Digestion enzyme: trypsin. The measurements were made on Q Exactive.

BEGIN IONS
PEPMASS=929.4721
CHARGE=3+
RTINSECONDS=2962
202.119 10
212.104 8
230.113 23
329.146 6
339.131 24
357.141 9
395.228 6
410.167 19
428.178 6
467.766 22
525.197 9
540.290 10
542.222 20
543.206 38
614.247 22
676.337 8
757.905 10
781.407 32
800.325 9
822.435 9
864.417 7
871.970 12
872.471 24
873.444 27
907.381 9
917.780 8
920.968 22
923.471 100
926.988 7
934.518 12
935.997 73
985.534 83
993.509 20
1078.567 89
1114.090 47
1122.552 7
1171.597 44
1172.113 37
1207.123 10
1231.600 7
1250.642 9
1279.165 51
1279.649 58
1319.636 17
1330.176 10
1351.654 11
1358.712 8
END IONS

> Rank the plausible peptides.
QTGSADAWVQVERPEPTPGHGQALVR - high

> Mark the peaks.
923.47 parent-H2O+++, 1078.57 y19++, 985.53 y18++, 936.00 y17++, 1279.17 y24++, 1114.09 y20++, 1171.60 y21++, 543.21 b6-NH3, 872.47 y16++ M+1, 230.11 b2, 467.77 y9++, 614.25 b7-NH3, 542.22 b6-H2O, 934.52 y9, 871.97 y16++, 757.91 y14++, 202.12 a2, 1207.12 y22++, 1250.64 y23++, 800.33 b8-NH3, 357.14 b4-NH3, 822.44 y15++, 212.10 b2-H2O, 1358.71 y13, 926.99 y17-H2O++, 428.18 b5-NH3
Probably co-isolated: IPSPITQEGPIADHVER/2 at m/z 929.99, with 395.23 b4, 540.29 y4, 993.51 y9, 1122.55 y10, 1351.65 y12